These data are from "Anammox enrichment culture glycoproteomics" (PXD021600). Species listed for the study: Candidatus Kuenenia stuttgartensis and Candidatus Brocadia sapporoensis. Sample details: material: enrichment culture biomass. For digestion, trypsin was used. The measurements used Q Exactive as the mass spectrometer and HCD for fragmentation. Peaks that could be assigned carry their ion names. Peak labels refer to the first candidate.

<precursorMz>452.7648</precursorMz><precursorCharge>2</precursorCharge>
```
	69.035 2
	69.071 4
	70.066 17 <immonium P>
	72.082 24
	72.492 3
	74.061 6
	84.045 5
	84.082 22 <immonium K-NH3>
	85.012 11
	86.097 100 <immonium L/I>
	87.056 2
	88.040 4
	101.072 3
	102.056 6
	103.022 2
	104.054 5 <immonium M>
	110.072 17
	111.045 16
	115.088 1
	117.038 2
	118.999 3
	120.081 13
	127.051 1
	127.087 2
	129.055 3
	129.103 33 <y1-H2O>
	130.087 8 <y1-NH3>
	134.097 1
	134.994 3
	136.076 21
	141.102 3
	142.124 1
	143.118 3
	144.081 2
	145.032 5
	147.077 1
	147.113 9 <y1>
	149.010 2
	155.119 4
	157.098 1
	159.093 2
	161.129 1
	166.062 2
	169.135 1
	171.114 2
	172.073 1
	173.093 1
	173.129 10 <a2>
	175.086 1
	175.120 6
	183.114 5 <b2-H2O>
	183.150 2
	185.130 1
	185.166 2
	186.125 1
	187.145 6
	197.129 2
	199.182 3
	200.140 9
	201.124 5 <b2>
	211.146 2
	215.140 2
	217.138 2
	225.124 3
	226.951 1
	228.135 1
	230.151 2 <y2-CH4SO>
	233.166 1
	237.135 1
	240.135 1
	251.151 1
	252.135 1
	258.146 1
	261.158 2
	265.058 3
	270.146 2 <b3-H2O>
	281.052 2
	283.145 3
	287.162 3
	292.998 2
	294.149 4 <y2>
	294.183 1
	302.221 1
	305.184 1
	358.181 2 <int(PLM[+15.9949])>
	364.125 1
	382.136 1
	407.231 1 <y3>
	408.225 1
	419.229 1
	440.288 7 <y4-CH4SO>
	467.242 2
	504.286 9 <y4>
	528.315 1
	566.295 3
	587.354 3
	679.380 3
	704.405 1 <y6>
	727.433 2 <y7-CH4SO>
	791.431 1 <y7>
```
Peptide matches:
  ISSLPLM[+15.9949]K [99%]
PTMs: oxidation on M7
Chemical formula: C40H73N9O12S
Error: +5.6 ppm
Precursor neutral mass: 903.515 Da